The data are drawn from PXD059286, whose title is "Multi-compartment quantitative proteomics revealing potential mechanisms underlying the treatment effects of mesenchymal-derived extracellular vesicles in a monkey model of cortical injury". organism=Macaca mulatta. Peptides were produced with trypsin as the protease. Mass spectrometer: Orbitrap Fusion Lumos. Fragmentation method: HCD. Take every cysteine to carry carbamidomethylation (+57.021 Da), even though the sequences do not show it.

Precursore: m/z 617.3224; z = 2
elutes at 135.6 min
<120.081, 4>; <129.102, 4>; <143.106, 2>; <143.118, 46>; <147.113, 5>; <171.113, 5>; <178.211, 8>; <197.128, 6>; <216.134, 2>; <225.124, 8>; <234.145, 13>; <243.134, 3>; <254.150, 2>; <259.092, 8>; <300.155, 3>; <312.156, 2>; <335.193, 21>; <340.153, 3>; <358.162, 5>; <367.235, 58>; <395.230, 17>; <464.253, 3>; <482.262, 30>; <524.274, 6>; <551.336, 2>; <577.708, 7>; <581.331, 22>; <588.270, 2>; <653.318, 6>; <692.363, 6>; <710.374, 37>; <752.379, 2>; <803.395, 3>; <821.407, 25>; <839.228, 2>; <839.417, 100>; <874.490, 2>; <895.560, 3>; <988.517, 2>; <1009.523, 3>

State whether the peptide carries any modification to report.
Yes, the peptide carries cyclisation to pyroglutamate on the N-terminus.

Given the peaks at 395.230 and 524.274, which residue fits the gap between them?
Gap: 129.044 | Match: glutamate (E) | Residue mass: 129.043

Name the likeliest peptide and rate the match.
  [Gln->pyro-Glu]-QLGIEEVFTSK - high, 99%

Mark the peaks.
  120.08 imm. F
  129.10 y1-18
  143.12 internal LG-28
  147.11 y1
  171.11 internal LG
  197.13 a2
  216.13 y2-18
  225.12 b2
  234.15 y2
  243.13 internal IE
  254.15 a3
  259.09 internal EE
  300.16 internal GIE
  335.19 y3
  340.15 internal EEV-18
  358.16 internal EEV
  367.24 a4
  395.23 b4
  464.25 y4-18
  482.26 y4
  524.27 b5
  581.33 y5
  653.32 b6
  692.36 y6-18
  710.37 y6
  752.38 b7
  821.41 y7-18
  839.42 y7
  1009.52 y9

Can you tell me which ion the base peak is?
m/z 839.417 is due to y7, that is, the last 7 residues (EEVFTSK), charge 1+.

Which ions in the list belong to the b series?
b2, b4, b5, b6 and b7.

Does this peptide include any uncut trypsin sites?
Missed cleavages: none.

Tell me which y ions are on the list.
y1, y2, y3, y4, y5, y6, y7 and y9.